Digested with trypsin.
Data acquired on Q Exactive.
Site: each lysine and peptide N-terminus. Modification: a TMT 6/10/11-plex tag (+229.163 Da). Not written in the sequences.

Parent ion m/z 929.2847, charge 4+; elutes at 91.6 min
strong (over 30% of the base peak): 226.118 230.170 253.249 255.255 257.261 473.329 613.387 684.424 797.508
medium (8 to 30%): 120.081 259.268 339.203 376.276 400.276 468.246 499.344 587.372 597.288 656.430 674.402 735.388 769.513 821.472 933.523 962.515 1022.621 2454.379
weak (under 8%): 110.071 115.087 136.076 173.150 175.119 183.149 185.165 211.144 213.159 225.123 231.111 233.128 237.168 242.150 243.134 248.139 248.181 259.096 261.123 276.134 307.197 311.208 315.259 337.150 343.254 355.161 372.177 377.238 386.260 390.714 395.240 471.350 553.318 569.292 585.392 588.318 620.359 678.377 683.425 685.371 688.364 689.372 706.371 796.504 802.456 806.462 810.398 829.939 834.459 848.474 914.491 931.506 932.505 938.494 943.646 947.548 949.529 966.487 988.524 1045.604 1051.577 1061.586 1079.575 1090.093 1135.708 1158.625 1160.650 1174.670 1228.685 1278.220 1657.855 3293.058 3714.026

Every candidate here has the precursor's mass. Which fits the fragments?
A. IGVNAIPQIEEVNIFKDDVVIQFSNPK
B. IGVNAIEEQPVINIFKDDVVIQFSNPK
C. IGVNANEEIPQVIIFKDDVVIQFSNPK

A, namely IGVNAIPQIEEVNIFKDDVVIQFSNPK. Matched b and y fragment ions: 16 for A, 14 for B and 13 for C.

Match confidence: 0.99
Interpreted peaks: 120.081: imm F | 183.149: IP-CO internal | 185.165: VI-CO internal | 211.144: IP internal | 213.159: VI internal | 225.123: IE-H2O internal | 226.118: PQ internal | 230.170: tag ion | 237.168: y2++ | 242.150: QI internal | 243.134: IE internal | 248.139: QF-CO internal | 276.134: QF internal | 315.259: a1 | 339.203: IPQ internal | 343.254: b1 | 372.177: IEE internal | 376.276: y1 | 400.276: b2 | 468.246: PQIE internal | 471.350: a3 | 473.329: y2 | 499.344: b3 | 585.392: a4 | 587.372: y3 | 588.318: KDD internal | 597.288: PQIEE internal | 613.387: b4 | 620.359: FKD internal | 656.430: a5 | 674.402: y4 | 684.424: b5 | 735.388: FKDD internal | 769.513: a6 | 797.508: b6 | 821.472: y5 | 932.505: y6-NH3 | 949.529: y6 | 1022.621: b8 | 1135.708: b9 | 2454.379: b18